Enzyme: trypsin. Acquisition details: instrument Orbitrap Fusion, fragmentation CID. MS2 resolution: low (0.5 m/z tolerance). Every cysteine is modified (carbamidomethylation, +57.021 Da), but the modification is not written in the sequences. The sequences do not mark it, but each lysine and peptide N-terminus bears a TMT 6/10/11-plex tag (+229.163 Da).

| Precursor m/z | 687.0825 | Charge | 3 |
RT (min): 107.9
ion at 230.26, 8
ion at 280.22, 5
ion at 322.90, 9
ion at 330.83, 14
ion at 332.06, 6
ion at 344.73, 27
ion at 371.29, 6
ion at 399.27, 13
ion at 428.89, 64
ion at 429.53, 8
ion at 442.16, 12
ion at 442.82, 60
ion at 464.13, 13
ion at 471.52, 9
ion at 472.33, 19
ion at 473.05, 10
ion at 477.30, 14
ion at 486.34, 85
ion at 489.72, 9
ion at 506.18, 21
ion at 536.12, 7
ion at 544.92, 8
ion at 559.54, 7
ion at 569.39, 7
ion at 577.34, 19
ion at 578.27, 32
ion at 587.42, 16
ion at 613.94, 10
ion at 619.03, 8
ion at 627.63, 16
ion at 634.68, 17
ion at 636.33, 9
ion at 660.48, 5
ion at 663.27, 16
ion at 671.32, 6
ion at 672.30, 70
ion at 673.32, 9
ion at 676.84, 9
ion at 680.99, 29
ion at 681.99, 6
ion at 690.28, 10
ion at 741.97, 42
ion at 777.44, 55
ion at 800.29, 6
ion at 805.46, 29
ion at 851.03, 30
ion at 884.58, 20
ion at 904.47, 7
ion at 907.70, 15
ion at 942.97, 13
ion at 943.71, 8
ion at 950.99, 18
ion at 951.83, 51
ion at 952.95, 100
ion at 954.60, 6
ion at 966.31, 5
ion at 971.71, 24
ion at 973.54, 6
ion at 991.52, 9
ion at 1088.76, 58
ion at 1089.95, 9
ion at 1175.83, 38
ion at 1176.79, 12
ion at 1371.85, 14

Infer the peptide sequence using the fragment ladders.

A neutral mass of 2058.226 Da follows from the precursor at m/z 687.0825 with charge 3+.

y series, reading in from the C-terminus, initial value water plus a proton (19.018):
y 506.18: +487.16 = a stretch of undetermined residues
y 577.34: +71.16 = A
y 690.28: +112.94 = L/I
y 805.46: +115.18 = D
y 904.47: +99.01 = V
y 991.52: +87.05 = S
y 1088.76: +97.24 = P
y 1175.83: +87.07 = S
y 1371.85: +196.02 = a gap that could be P + V
MH+ - last y ion: 687.38 = a gap that could be K(+229.16) + T, after taking off the terminal +229.16

With a proton (1.007) as the starting point, the b ladder from the N-terminus reads:
b1 587.42: +586.41 = K(+229.16) with the terminal +229.16
b 884.58: +297.16 = a gap that could be C(+57.02) + H
b 971.71: +87.13 = S

Given the precursor mass, the b ion at 587.42 and the y ion at 1371.85 break bonds that are 100.97 apart: T

These singly charged ions give only part of the sequence: KT(196.02 Da)SPSVDLA(487.16 Da). Read L as L or I.

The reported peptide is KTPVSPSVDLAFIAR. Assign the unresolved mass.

196.02: PV, 196.121 by calculation
487.16: FIAR, 487.291 by calculation
Its calculated mass is 2058.224 Da, and the precursor gives 2058.226.

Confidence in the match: firm, 99%
Assignments: 344.73 is b2(2+), 442.82 is b4(2+), 486.34 is b5(2+), 506.18 is y4, 544.92 is y10(2+), 559.54 is a1, 569.39 is b7-H2O(2+), 577.34 is y5, 578.27 is b7(2+), 587.42 is b1, 619.03 is b8-H2O(2+), 660.48 is a2, 690.28 is y6, 741.97 is b10(2+), 777.44 is b11(2+), 805.46 is y7, 851.03 is b12(2+), 884.58 is b4, 904.47 is y8, 907.70 is b13(2+), 942.97 is b14(2+), 954.60 is b5-NH3, 971.71 is b5, 973.54 is y9-H2O, 991.52 is y9, 1088.76 is y10, 1089.95 is y10 isotope, 1175.83 is y11, 1176.79 is y11 isotope, 1371.85 is y13